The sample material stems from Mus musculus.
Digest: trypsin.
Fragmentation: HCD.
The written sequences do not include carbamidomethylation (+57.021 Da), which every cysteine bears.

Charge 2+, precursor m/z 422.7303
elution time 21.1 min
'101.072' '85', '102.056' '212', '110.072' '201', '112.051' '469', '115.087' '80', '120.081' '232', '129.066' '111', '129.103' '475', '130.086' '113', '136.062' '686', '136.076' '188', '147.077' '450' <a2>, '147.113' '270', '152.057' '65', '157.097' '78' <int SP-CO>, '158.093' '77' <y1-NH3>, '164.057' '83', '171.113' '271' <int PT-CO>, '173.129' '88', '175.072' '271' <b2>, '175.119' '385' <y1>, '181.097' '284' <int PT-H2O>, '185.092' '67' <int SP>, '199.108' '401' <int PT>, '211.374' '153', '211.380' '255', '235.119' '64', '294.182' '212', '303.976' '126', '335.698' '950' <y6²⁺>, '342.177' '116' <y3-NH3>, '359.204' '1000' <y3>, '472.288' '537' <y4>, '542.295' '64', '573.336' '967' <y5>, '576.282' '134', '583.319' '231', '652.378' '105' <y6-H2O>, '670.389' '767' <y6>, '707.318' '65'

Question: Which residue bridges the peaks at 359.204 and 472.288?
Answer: A difference of 113.084 is observed; it matches leucine or isoleucine (L/I), residue mass 113.084.

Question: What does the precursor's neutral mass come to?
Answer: The m/z less the proton mass (1.00728), all multiplied by 2, is 843.446 Da.

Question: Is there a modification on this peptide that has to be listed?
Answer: The answer is no.

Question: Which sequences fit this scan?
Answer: {"SSPTIPSR": "99%"}

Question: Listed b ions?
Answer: b2.

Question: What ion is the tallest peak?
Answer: Assignment for m/z 359.204: y3, i.e. the last 3 residues (PSR), charge 1+.

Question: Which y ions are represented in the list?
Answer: y1, y3, y4, y5 and y6.